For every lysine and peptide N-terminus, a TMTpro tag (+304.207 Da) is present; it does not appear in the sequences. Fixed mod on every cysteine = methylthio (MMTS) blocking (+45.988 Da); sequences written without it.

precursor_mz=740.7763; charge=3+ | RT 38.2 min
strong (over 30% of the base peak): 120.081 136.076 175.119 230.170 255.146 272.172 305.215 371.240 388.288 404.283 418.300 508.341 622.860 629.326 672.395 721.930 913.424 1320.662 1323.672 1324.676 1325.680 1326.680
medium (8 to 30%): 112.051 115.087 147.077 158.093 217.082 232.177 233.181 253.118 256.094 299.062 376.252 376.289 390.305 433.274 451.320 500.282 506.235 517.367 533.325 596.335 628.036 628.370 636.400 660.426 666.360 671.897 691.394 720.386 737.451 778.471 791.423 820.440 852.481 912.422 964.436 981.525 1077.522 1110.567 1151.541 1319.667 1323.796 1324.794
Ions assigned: 120.081 = imm F; 305.215 = tag ion; 390.305 = a1; 418.300 = b1; 451.320 = y1; 508.341 = y2; 533.325 = b2; 636.400 = y3
Suggested sequence: IDKTTAAFQQGK
Reliability: 40%
Alternative assignments: another sequence or form (confidence 60%)
Precursor neutral mass: 2219.307 Da

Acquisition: Sample: Homo sapiens. Sample details: strain: LNCaP; material: nuclear lysate. The protein sample was treated with trypsin for digestion. Fragment spectra were generated by HCD and measured on Orbitrap Exploris 480.